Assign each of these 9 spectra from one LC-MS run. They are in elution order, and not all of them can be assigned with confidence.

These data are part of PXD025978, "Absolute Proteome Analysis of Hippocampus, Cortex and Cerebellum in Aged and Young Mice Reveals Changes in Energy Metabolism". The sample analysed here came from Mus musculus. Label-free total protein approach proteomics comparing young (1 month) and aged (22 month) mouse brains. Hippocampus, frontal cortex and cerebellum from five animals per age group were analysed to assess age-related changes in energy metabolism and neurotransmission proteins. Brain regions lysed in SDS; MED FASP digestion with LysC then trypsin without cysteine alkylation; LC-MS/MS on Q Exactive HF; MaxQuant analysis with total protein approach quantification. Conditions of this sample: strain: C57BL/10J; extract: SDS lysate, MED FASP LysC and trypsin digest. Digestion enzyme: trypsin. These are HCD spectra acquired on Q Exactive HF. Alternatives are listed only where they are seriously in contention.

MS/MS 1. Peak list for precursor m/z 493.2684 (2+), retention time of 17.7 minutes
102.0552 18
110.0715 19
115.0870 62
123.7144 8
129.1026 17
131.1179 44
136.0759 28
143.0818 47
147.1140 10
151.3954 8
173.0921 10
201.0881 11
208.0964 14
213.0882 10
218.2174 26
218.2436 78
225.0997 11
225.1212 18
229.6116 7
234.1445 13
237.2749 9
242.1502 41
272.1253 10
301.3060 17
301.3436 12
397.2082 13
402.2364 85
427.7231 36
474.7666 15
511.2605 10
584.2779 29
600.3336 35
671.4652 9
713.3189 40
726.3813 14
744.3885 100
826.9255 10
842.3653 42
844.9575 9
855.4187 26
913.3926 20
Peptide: IQGSPTPASK (90%)
Calculated monoisotopic mass: 984.5240 Da | From protein: Caskin-1 (Caskin1, Q6P9K8) | Location: 1241-1250
Peak annotations: 129.1026 (y1-H2O), 147.1140 (y1), 225.1212 (b2-NH3), 234.1445 (y2), 242.1502 (b2), 402.2364 (y4), 427.7231 (y9-H2O(2+)), 600.3336 (y6), 726.3813 (y8-H2O), 744.3885 (y8), 855.4187 (y9-NH3)

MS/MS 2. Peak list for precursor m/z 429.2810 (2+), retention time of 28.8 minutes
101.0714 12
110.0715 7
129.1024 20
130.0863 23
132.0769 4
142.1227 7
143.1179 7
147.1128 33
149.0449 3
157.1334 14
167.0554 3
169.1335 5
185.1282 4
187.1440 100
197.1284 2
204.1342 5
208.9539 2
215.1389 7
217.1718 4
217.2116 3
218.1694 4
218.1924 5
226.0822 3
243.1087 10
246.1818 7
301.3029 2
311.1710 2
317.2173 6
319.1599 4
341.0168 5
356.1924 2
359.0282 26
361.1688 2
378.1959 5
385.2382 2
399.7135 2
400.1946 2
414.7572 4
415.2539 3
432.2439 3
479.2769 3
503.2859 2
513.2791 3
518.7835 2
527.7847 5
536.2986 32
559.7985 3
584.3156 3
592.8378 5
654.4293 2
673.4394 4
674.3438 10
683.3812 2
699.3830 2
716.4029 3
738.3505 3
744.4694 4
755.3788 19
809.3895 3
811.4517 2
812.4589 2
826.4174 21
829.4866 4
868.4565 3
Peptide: LASRILGK (80%)
Peak annotations: 129.1024 (y1-H2O), 130.0863 (y1-NH3), 147.1128 (y1), 157.1334 (a2), 185.1282 (b2), 204.1342 (y2), 317.2173 (y3), 654.4293 (b6), 673.4394 (y6), 744.4694 (y7)

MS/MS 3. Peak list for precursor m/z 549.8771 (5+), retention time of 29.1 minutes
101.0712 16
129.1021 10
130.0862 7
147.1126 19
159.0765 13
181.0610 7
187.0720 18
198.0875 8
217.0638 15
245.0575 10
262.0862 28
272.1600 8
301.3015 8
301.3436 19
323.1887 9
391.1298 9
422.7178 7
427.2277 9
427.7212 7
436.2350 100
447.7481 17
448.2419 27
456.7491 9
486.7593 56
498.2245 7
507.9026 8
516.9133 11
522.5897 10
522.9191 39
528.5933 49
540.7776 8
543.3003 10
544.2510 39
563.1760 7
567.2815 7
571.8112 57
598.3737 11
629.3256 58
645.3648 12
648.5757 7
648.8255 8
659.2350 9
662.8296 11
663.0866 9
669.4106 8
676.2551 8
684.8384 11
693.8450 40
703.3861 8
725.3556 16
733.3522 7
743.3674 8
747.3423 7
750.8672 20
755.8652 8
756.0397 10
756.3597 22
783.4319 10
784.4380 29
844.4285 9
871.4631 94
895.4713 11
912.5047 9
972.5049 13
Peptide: no confident match
A peptide near this m/z would explain some peaks: M[Oxidation]NEDGLTPEQRVDK (3+), giving 147.1126 (y1), 262.0862 (b2), 391.1298 (b3), 563.1760 (b5), 645.3648 (y5), 871.4631 (y7), 972.5049 (y8)

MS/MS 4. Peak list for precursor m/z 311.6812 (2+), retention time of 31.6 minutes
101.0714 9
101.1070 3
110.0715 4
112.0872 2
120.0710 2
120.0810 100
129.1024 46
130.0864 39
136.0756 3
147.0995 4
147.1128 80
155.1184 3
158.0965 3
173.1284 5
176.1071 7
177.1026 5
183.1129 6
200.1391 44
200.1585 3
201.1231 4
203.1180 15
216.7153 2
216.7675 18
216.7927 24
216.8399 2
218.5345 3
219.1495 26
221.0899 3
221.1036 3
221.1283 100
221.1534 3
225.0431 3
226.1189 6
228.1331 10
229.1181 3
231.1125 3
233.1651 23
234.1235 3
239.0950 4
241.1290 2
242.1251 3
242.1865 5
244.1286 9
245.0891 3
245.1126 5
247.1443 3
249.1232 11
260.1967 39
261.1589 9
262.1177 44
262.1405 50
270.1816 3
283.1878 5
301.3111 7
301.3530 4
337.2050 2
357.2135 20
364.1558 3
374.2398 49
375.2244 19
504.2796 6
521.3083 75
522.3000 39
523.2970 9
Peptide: no reliable match

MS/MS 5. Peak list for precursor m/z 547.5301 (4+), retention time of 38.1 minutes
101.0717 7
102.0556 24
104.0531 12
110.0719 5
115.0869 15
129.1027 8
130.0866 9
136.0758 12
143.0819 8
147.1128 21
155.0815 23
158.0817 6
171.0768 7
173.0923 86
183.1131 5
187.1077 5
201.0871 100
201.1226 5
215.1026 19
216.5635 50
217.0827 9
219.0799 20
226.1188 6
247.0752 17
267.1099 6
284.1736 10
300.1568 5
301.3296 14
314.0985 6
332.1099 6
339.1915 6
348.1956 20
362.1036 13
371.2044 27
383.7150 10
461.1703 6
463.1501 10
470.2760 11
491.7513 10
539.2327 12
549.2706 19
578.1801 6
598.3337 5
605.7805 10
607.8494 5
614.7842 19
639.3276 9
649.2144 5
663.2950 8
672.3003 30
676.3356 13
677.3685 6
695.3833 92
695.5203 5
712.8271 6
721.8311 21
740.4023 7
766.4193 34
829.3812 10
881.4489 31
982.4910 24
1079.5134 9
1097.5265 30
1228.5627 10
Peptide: unassigned

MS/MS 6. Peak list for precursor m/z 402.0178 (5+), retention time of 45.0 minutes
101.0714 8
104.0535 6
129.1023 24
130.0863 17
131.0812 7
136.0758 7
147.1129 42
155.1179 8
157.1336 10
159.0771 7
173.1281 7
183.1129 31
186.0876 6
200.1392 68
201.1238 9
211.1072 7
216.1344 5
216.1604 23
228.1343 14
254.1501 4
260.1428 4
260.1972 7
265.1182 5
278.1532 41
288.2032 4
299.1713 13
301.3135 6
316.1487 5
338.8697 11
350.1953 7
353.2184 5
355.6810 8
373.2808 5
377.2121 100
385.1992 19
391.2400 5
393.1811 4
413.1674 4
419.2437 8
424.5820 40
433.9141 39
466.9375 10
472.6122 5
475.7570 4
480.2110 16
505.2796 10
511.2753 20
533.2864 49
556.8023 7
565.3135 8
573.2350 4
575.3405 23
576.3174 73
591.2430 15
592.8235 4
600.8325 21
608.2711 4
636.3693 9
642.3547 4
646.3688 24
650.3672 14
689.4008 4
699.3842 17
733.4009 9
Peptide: unidentified

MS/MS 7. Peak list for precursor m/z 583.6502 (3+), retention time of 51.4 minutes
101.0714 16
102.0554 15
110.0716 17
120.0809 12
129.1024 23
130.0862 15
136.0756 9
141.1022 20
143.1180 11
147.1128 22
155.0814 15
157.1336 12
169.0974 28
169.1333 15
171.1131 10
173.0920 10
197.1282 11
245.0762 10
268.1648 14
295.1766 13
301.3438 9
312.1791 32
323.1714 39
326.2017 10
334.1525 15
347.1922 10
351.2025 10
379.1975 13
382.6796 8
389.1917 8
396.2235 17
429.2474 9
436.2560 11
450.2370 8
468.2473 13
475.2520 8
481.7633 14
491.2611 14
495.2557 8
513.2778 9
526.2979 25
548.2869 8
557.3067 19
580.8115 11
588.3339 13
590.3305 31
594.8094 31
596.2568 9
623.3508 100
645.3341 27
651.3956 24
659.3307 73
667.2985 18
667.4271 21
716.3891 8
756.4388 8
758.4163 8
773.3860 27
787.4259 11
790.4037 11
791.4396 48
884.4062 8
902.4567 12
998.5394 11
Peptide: unidentified

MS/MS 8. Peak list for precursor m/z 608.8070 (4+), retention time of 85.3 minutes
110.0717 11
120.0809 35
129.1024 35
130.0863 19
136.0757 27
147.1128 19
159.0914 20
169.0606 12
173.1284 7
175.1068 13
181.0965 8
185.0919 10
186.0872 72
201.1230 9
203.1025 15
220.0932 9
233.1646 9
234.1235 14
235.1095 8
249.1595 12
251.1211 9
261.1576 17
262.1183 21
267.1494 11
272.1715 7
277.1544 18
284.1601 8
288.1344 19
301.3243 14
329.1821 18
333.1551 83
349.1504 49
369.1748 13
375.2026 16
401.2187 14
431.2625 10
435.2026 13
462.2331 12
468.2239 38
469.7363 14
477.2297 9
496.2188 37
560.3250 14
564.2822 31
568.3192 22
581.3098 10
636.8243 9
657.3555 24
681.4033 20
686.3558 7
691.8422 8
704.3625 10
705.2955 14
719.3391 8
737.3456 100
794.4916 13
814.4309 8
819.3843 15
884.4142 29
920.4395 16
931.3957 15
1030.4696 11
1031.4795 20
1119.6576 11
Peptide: unassigned
A peptide near this m/z would explain some peaks: KWDTCAPEVILHAVGGK (3+), giving 147.1128 (y1), 261.1576 (y3), 431.2625 (y5), 568.3192 (y6), 681.4033 (y7), 794.4916 (y8), 931.3957 (b8), 1030.4696 (b9), 1119.6576 (y11)

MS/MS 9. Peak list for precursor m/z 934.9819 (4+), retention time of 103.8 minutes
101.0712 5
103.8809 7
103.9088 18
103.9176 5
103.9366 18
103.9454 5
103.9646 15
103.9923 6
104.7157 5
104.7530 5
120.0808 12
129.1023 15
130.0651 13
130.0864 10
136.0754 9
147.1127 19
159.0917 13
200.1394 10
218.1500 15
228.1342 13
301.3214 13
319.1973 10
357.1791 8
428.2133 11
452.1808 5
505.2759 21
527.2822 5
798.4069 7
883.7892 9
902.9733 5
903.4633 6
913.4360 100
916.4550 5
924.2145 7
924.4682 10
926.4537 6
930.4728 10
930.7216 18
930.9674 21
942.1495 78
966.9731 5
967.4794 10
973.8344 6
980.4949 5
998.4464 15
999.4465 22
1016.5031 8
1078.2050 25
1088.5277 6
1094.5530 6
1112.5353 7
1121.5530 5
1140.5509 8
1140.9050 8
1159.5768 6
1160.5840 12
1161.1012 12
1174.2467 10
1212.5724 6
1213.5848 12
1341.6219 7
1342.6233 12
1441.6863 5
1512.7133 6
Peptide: unknown
A peptide near this m/z would explain some peaks: NLEAVETLGSTSTICSDK (2+), giving 147.1127 (y1), 228.1342 (b2), 357.1791 (b3), 428.2133 (b4), 452.1808 (y4), 527.2822 (b5), 998.4464 (y10), 1212.5724 (y12), 1341.6219 (y13)